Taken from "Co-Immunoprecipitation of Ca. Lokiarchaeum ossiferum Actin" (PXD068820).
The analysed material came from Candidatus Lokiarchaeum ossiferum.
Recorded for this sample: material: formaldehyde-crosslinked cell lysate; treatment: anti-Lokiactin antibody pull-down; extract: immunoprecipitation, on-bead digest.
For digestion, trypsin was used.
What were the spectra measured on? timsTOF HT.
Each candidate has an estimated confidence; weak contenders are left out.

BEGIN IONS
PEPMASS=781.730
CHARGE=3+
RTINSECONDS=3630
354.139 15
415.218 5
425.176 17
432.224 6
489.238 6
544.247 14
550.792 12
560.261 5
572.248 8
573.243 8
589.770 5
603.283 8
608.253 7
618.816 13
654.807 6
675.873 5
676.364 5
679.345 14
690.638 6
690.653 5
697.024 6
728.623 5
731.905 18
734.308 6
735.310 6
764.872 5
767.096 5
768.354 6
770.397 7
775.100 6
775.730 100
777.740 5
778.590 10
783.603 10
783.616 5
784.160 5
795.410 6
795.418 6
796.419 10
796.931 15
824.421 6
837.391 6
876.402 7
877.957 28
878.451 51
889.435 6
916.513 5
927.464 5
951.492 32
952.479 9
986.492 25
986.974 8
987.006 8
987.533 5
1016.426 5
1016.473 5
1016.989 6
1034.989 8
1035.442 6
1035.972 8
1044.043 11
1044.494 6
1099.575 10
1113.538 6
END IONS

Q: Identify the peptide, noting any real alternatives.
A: QQNAFYEILHLPNLTEEQR
Estimated confidence: firm

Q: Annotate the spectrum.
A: 354.139 -> b3-NH3, 425.176 -> b4-NH3, 432.224 -> y3, 544.247 -> y4-NH3, 572.248 -> b5-NH3, 618.816 -> y10(2+), 679.345 -> b11(2+), 731.905 -> y12(2+), 735.310 -> b6-NH3, 775.730 -> precursor-H2O(3+), 796.419 -> y13(2+), 877.957 -> y14(2+), 889.435 -> y7, 951.492 -> y15(2+), 986.492 -> y8, 987.006 -> y16(2+), 1044.043 -> y17(2+), 1099.575 -> y9

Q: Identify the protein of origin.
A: Immunoglobulin G-binding protein A (spa, P38507, Staphylococcus aureus), residues 278 to 296.

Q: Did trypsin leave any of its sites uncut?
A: There are none.